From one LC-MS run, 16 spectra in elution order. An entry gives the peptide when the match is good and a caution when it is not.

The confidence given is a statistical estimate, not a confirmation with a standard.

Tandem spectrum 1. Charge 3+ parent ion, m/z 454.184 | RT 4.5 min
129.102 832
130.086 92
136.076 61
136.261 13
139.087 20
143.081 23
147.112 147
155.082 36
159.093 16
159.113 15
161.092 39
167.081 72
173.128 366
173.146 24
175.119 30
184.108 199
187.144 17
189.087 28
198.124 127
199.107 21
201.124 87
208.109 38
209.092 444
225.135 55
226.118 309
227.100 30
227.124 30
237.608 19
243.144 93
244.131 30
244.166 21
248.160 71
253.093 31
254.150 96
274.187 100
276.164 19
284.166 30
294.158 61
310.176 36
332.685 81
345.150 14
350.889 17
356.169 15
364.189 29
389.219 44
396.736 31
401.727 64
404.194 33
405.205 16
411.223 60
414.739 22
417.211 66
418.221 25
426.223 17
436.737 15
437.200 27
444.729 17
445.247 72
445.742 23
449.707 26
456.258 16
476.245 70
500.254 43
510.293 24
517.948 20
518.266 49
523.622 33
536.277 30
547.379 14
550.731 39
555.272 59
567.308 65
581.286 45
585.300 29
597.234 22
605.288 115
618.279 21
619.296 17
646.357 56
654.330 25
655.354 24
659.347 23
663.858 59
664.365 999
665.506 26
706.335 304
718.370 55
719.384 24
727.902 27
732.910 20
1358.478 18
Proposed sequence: EMSDDEVEHNR
Reliability: 50%
Other contenders: anything else (50%)
Peak assignments:
- y1, 175.119
- y3, 426.223
- y7^2+, 449.707
- y9^2+, 550.731
- y4, 555.272
- y5, 654.330

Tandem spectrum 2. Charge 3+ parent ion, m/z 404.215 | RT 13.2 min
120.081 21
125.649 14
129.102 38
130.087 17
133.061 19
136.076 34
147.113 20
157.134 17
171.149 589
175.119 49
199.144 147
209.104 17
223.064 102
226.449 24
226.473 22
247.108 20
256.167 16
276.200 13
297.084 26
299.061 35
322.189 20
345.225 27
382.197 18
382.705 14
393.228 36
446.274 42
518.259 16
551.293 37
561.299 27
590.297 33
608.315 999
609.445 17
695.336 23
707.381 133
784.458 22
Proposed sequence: AHLAANADTGLR picked at isotope +1
Reliability: 90%
Calculated monoisotopic mass: 1208.6262 Da
Peak assignments:
- y1, 175.119
- b2, 209.104
- b3, 322.189
- y3, 345.225
- b4, 393.228
- y4, 446.274
- b11^2+, 518.259
- y5, 561.299

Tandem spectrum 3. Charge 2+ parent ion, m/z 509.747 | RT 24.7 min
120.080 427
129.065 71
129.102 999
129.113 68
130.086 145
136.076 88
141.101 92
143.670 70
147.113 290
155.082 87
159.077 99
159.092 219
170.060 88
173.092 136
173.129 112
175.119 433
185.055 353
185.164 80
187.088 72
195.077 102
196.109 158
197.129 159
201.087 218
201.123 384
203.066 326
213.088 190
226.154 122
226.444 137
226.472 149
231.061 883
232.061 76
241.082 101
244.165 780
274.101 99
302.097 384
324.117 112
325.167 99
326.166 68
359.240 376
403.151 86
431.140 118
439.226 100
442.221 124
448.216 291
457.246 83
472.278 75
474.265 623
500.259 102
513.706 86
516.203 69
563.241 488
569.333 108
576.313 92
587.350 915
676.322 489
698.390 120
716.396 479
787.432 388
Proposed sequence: DDAEIDALR picked at isotope +1
Reliability: 99%
Calculated monoisotopic mass: 1016.4775 Da
Peak assignments:
- imm(R), 129.113
- y1, 175.119
- a2, 203.066
- b2, 231.061
- a3, 274.101
- b3, 302.097
- y3, 359.240
- b4, 431.140
- y4, 474.265
- y5, 587.350
- y6, 716.396
- y7, 787.432

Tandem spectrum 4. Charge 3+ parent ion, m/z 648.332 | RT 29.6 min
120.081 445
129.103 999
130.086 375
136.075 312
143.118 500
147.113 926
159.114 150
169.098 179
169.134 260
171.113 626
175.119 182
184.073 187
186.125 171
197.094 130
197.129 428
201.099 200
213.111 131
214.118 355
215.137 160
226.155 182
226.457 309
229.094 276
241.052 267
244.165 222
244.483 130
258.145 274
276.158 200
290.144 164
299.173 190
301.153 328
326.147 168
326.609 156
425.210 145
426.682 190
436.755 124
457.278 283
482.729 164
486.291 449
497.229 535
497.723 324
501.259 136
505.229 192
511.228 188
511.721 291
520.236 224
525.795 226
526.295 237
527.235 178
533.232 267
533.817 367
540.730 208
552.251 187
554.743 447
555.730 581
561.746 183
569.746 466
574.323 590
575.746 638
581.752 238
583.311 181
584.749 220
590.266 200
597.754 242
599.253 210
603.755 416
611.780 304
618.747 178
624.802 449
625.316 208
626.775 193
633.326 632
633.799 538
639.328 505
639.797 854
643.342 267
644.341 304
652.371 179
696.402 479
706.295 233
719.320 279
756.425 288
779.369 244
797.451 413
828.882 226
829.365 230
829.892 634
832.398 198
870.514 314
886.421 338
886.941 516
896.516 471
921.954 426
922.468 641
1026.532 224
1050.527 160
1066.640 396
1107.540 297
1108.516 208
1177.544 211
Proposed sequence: VAITAQNHGFALEGEAGEK picked at isotope +1
Reliability: 99%
Calculated monoisotopic mass: 1940.9592 Da
Peak assignments:
- imm(F), 120.081
- y1-H2O, 129.103
- y1-NH3, 130.086
- a2, 143.118
- y1, 147.113
- b2, 171.113
- y2-H2O, 258.145
- y2, 276.158
- y7, 719.320
- y15^2+, 779.369
- y16^2+, 829.892
- y8, 832.398
- y18^2+, 921.954
- y11, 1107.540

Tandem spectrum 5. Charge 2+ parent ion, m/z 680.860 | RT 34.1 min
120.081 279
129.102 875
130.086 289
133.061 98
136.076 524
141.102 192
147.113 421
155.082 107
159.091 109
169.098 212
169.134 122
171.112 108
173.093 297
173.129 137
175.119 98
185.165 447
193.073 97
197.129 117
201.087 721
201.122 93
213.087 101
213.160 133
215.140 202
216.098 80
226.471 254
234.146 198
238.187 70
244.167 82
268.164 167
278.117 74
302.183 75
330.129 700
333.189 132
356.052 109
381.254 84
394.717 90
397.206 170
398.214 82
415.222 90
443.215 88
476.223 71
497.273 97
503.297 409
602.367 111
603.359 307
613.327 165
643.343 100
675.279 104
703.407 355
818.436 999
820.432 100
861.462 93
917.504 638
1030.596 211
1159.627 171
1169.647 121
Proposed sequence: AEELVDTVGLSAR picked at isotope +1
Reliability: 99%
Calculated monoisotopic mass: 1358.7042 Da
Peak assignments:
- a2, 173.093
- y1, 175.119
- b2, 201.087
- b3, 330.129
- y3, 333.189
- b4, 443.215
- y5, 503.297
- y6, 602.367
- y7, 703.407
- y8, 818.436
- y9, 917.504
- y10, 1030.596
- y11, 1159.627

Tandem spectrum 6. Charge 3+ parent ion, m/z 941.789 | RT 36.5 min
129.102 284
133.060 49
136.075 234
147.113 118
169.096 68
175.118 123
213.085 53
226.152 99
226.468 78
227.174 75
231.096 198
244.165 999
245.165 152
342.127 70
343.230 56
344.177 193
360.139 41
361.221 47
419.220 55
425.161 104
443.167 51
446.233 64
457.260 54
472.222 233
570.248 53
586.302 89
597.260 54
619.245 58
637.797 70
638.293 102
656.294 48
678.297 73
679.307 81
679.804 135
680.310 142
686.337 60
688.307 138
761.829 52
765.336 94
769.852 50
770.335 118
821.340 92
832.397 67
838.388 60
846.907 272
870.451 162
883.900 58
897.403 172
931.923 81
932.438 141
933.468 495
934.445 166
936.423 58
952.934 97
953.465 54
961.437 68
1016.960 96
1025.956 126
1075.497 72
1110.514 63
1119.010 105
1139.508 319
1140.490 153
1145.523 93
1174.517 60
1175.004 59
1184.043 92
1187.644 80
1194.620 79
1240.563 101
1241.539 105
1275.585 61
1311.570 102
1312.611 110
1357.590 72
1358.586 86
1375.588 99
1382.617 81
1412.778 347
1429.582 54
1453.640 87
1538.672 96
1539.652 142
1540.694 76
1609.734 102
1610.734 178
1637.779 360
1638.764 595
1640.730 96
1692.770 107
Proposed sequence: TELLESVEQTPAAAAATPHTDGADAEAR picked at isotope +1
Reliability: 99%
Calculated monoisotopic mass: 2821.3366 Da
Peak assignments:
- y1, 175.118
- b2-H2O, 213.085
- b2, 231.096
- b3, 344.177
- y4, 446.233
- b4, 457.260
- y11^2+, 570.248
- b5, 586.302
- y13^2+, 656.294
- y18-NH3^2+, 838.388
- y18^2+, 846.907
- y19^2+, 897.403
- y20-NH3^2+, 952.934
- y20^2+, 961.437
- y21-H2O^2+, 1016.960
- y21^2+, 1025.956
- y22^2+, 1075.497
- y23-NH3^2+, 1110.514
- y23^2+, 1119.010
- y11, 1139.508
- y24-H2O^2+, 1174.517
- y24-NH3^2+, 1175.004
- y12, 1240.563
- y13, 1311.570
- y14, 1382.617
- y15, 1453.640
- y18, 1692.770

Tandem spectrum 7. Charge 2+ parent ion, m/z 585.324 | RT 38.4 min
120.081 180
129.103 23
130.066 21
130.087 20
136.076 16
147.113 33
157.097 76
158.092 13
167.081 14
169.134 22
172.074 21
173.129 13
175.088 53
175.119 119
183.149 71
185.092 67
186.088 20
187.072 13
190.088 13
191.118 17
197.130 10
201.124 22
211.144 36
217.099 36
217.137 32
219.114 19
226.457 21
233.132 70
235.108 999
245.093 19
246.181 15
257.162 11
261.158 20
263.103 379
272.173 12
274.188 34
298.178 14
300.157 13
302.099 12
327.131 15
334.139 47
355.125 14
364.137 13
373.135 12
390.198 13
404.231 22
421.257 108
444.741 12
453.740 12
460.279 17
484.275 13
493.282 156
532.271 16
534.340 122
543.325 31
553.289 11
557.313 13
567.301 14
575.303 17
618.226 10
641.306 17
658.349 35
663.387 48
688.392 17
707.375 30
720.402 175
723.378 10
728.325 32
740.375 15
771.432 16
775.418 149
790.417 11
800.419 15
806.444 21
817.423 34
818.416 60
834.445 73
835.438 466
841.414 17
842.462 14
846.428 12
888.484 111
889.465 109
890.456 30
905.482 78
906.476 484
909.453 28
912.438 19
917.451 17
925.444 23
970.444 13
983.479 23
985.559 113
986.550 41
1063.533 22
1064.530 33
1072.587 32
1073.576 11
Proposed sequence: PSPLSLDDVVK
Reliability: 90%
Calculated monoisotopic mass: 1168.6340 Da
Peak assignments:
- y1-H2O, 129.103
- y1-NH3, 130.087
- y1, 147.113
- a2, 157.097
- b2-H2O, 167.081
- b2, 185.092
- y2, 246.181
- y4, 460.279
- y9-H2O^2+, 484.275
- y9^2+, 493.282
- y5, 575.303
- y6, 688.392
- y7, 775.418
- y9, 985.559
- y10, 1072.587

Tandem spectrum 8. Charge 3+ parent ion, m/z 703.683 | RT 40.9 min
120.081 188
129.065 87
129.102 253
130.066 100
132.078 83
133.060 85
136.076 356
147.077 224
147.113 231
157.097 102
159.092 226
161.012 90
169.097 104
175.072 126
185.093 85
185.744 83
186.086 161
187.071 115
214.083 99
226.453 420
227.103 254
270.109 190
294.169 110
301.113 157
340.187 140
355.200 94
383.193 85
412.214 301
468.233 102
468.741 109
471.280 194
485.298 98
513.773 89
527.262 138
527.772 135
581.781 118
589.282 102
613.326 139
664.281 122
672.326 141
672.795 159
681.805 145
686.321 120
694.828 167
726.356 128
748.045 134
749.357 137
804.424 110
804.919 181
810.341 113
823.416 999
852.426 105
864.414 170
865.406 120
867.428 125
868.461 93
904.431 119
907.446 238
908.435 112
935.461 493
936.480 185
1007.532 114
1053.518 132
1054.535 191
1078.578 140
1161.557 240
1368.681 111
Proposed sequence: GQDAQPGDLFAALPGASAHGAR picked at isotope +2
Reliability: 90%
Calculated monoisotopic mass: 2106.0243 Da
Peak assignments:
- imm(F), 120.081
- b2, 186.086
- int PGD, 270.109
- b3, 301.113
- int PGDL, 383.193
- y9^2+, 412.214
- y13^2+, 613.326
- y8, 726.356
- y17^2+, 804.424
- y17^2+ M+1, 804.919
- y9, 823.416
- y18^2+, 868.461
- y11, 1007.532
- y12, 1078.578

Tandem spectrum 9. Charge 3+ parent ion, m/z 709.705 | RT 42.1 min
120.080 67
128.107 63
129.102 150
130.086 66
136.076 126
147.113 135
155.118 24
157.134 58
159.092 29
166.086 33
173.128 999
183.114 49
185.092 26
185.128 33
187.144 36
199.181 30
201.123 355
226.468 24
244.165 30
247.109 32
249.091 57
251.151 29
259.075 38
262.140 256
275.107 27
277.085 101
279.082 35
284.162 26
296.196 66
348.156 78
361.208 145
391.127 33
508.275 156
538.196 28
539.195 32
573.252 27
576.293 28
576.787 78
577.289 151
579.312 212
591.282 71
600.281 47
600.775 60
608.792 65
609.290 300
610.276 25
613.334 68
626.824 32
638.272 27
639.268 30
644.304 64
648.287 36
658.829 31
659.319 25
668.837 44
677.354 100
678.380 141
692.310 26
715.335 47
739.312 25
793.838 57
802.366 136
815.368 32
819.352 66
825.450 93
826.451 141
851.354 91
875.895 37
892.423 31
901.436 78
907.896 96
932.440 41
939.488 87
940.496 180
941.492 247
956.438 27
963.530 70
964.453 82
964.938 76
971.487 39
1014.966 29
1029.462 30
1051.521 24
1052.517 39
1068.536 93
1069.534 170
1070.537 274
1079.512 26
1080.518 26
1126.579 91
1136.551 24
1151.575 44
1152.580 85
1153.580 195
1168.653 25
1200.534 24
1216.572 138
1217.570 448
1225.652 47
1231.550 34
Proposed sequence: AIAAGLHSIEYVVSAADSHSK picked at isotope +1
Reliability: 90%
Calculated monoisotopic mass: 2125.0804 Da
Peak assignments:
- y1-H2O, 129.102
- y1-NH3, 130.086
- imm(Y), 136.076
- y1, 147.113
- a2, 157.134
- b2, 185.128
- b8^2+, 361.208
- y5, 573.252
- b12^2+, 613.334
- y6, 644.304
- y7, 715.335
- y8, 802.366
- y9, 901.436
- b10, 963.530
- y19^2+, 971.487
- b11, 1126.579
- b12, 1225.652

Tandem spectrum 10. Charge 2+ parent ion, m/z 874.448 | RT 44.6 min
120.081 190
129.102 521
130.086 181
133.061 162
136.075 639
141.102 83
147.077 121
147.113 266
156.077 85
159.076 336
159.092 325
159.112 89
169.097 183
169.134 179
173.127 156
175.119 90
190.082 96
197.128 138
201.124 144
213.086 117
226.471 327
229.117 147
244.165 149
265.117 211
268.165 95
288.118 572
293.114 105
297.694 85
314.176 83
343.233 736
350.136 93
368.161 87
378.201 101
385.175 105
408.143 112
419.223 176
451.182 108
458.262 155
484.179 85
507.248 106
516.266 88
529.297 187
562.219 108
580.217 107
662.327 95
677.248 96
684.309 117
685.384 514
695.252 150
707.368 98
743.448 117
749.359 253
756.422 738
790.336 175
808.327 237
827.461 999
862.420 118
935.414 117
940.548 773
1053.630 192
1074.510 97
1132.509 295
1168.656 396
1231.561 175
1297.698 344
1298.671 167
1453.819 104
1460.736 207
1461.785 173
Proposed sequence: TGEYEDLLAAGVADPVK
Reliability: 90%
Calculated monoisotopic mass: 1746.8676 Da
Peak assignments:
- y1-H2O, 129.102
- y1-NH3, 130.086
- imm(Y), 136.075
- y1, 147.113
- b2, 159.076
- int PV-CO, 169.134
- int PV, 197.128
- int DL-CO, 201.124
- int DP, 213.086
- int DL, 229.117
- int EY-CO, 265.117
- b3, 288.118
- int EY, 293.114
- y3, 343.233
- int GEY, 350.136
- int YED, 408.143
- b4, 451.182
- y4, 458.262
- y5, 529.297
- b5-H2O, 562.219
- b5, 580.217
- b6-H2O, 677.248
- y7, 685.384
- b6, 695.252
- y8, 756.422
- b7, 808.327
- y9, 827.461
- y10, 940.548
- y11, 1053.630
- y12, 1168.656
- y13, 1297.698

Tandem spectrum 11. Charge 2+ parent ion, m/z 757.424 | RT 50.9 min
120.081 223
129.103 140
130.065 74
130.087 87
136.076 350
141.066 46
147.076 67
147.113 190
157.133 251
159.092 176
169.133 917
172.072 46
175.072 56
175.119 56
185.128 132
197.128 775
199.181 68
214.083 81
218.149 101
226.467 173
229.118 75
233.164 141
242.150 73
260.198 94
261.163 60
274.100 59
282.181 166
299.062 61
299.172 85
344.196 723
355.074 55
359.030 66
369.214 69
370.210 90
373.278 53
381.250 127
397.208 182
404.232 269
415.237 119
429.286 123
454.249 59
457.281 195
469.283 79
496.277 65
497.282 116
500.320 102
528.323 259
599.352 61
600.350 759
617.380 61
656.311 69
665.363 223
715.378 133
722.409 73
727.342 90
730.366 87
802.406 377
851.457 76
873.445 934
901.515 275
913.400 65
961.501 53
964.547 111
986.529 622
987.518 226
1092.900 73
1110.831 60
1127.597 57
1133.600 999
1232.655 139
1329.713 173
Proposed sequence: ALPVFIASDPVWAK
Reliability: 99%
Calculated monoisotopic mass: 1512.8341 Da
Peak assignments:
- imm(F), 120.081
- y1-H2O, 129.103
- y1-NH3, 130.087
- y1, 147.113
- a2, 157.133
- imm(W), 159.092
- int PV-CO, 169.133
- b2, 185.128
- int PV, 197.128
- y2, 218.149
- b3, 282.181
- int PVF, 344.196
- b4, 381.250
- y3, 404.232
- int LPVF, 457.281
- a5, 500.320
- b5, 528.323
- y5, 600.350
- y12^2+, 665.363
- y6, 715.378
- y7, 802.406
- y8, 873.445
- y9, 986.529
- y10, 1133.600
- y11, 1232.655
- y12, 1329.713

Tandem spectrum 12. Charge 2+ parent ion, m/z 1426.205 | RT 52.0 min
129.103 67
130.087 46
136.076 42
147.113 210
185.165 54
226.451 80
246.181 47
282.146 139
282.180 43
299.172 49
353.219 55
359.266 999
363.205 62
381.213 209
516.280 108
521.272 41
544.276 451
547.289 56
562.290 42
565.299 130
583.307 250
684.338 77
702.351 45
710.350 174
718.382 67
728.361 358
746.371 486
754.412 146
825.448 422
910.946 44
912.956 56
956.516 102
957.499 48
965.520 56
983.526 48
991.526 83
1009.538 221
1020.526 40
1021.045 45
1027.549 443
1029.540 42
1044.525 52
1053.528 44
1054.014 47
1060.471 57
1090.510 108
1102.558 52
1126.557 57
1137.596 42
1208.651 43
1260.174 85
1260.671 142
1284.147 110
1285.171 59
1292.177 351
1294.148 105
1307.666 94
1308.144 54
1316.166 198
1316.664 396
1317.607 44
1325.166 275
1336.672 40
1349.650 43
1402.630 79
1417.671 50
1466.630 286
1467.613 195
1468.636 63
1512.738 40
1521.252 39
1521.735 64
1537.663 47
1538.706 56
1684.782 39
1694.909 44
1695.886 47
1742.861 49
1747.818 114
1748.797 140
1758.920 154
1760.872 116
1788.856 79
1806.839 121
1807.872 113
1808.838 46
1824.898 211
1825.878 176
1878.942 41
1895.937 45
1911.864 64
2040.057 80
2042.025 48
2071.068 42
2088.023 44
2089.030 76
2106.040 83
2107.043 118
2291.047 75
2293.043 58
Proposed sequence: TTPPSVYPLAPGSAAQTNSMVTLGC(+47.98)LVK
Reliability: 30%
Other contenders: anything else (70%)
Peak assignments:
- y1-H2O, 129.103
- y1-NH3, 130.087
- imm(Y), 136.076
- y1, 147.113
- y2, 246.181
- b3-H2O, 282.146
- int PLA, 282.180
- y3, 359.266
- int PPSV, 381.213
- int PPSVY, 544.276
- b6-H2O, 565.299
- b6, 583.307
- a7, 718.382
- b7-H2O, 728.361
- b7, 746.371
- y18^2+, 912.956
- b9, 956.516
- b10-H2O, 1009.538
- b10, 1027.549
- y21-H2O^2+, 1044.525
- y21^2+, 1053.528
- y22-NH3^2+, 1126.557
- y26-H2O^2+, 1316.166
- y26-NH3^2+, 1316.664
- y26^2+, 1325.166
- y14, 1512.738
- b16-NH3, 1521.735
- y18-NH3, 1807.872
- y18, 1824.898
- y19, 1895.937
- y21-H2O, 2088.023
- y21-NH3, 2089.030
- y21, 2106.040
- y21 M+1, 2107.043

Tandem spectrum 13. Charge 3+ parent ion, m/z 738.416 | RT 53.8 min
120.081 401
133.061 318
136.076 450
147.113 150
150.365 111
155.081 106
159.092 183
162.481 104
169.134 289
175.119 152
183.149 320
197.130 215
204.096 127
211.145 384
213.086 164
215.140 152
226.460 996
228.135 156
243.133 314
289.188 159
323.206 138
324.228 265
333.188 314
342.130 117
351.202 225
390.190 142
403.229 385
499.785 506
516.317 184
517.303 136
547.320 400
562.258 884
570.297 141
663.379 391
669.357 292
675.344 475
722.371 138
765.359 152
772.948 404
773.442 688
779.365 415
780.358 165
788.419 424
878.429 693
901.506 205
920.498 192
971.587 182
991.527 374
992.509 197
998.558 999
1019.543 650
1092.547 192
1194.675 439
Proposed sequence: GAAGELVAPPGVPVPLLIGGN(+0.98)GTR
Reliability: 85%
Other contenders: anything else (15%)
Calculated monoisotopic mass: 2212.2216 Da
Peak assignments:
- y1, 175.119
- int IGG, 228.135
- int PLL, 324.228
- y3, 333.188
- int PPGV, 351.202
- y10^2+, 499.785
- int PPGVPV, 547.320
- y6, 562.258
- b8, 669.357
- y7, 675.344
- y16^2+, 772.948
- y8, 788.419
- y9, 901.506
- b11, 920.498
- y10, 998.558
- b12, 1019.543
- y12, 1194.675

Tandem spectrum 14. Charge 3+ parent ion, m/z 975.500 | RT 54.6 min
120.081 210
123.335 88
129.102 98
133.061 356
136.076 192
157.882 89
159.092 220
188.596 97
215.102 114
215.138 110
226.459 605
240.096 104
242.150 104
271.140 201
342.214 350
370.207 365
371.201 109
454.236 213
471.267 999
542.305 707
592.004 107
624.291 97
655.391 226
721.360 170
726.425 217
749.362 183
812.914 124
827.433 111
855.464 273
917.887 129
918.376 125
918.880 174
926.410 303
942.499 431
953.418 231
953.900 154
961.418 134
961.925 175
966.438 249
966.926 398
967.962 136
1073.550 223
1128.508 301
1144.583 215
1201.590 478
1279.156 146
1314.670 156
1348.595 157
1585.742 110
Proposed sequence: AAAGVPMTHFGVGTAELLGAMSEALAPGAAR
Reliability: 90%
Calculated monoisotopic mass: 2923.4684 Da
Peak assignments:
- imm(F), 120.081
- int LGA, 242.150
- b4, 271.140
- a5, 342.214
- b5, 370.207
- y5-NH3, 454.236
- y5, 471.267
- y6, 542.305
- y7, 655.391
- y8, 726.425
- b16^2+, 749.362
- y9, 855.464
- y10, 942.499
- y11, 1073.550
- y12, 1144.583
- y13, 1201.590
- y14, 1314.670

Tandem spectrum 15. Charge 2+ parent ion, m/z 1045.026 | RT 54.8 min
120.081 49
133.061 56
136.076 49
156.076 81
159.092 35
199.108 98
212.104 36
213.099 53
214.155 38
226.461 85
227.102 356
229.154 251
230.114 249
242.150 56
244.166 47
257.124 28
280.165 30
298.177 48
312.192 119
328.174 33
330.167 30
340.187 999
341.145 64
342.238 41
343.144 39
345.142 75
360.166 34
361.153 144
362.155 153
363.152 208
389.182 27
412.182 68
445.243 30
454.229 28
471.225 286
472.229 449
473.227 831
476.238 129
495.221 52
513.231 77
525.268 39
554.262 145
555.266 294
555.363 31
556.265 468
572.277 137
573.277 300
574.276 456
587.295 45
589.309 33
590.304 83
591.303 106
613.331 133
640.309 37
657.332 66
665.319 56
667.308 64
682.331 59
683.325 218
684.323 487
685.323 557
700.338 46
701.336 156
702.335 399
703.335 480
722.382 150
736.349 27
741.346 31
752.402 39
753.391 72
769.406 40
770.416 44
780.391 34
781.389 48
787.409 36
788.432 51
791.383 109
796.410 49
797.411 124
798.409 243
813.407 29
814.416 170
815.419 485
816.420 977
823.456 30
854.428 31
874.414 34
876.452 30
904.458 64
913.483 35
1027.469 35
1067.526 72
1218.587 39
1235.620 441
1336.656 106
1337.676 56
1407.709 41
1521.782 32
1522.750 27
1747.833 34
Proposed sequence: LDLPENATPAYLGFNLFGH
Reliability: 90%
Calculated monoisotopic mass: 2088.0316 Da
Peak assignments:
- imm(F), 120.081
- imm(Y), 136.076
- y1, 156.076
- y2, 213.099
- y3, 360.166
- y5, 587.295
- b6-NH3, 665.319
- b6, 682.331
- b7-NH3, 736.349
- b7, 753.391
- y7, 791.383
- b8, 854.428
- y16^2+, 874.414
- y8, 904.458
- y9, 1067.526
- y11-NH3, 1218.587
- y11, 1235.620
- y12, 1336.656
- b13-H2O, 1337.676
- y13, 1407.709
- y16, 1747.833

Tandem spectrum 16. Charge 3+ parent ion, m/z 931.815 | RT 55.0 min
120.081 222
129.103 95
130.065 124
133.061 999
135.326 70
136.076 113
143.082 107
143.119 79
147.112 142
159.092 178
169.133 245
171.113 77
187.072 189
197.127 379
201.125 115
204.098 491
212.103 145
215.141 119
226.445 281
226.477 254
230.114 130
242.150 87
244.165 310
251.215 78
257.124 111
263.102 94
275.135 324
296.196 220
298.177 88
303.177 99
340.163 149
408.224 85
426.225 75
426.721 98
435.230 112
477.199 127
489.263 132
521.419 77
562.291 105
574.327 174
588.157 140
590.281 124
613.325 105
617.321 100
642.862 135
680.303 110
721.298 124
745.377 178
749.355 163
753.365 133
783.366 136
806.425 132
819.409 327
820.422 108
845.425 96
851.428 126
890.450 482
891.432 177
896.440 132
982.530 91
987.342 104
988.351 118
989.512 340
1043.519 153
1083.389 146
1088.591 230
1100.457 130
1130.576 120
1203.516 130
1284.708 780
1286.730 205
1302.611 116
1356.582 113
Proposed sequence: FDVDLSTVDGSGTTIPVVVANMTAVAGR picked at isotope +1
Reliability: 90%
Calculated monoisotopic mass: 2791.4062 Da
Peak assignments:
- imm(F), 120.081
- int AVA, 242.150
- b2, 263.102
- int PVV, 296.196
- y3, 303.177
- b4, 477.199
- y6, 574.327
- b5, 590.281
- y13^2+, 642.862
- y8, 819.409
- y9, 890.450
- y10, 989.512
- y11, 1088.591
- y13, 1284.708

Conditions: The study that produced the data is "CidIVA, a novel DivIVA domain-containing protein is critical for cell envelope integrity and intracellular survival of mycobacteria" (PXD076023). The study examines the function of DivIVA-domain proteins of Mycobacterium smegmatis, here the interaction partners of Msm5083 in lipid biogenesis. Anti-FLAG immunoprecipitates from a strain expressing 3XFLAG-tagged Msm5083 and from a control strain carrying the empty 3XFLAG vector, both grown 12 h, were compared in four biological replicates each. Sample conditions: organism: Mycobacterium smegmatis; material: cell lysate immunoprecipitate; treatment: anti-FLAG pull-down; time: 12 h growth. Protease for the digest: trypsin. Run on orbitrap, fragmented with HCD.